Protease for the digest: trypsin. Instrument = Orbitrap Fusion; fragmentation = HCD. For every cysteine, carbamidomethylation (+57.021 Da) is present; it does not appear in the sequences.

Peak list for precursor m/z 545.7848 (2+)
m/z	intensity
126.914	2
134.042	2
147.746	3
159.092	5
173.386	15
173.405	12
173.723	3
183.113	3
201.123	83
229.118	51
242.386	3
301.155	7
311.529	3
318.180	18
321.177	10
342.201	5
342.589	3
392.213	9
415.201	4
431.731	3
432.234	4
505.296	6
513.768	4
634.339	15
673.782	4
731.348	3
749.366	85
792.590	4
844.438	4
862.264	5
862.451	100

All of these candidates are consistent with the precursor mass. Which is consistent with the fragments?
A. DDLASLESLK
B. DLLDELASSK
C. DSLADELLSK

The answer is B. Matches among the b and y ions: 0 for A, 9 for B and 0 for C.

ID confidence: 99%
Peak annotations: y8 at 862.451 | y7 at 749.366 | a2 at 201.123 | b2 at 229.118 | y6 at 634.339 | y3 at 321.177 | y4 at 392.213 | y5 at 505.296 | b3 at 342.201 | y8-18 at 844.438 | y8(2+) at 431.731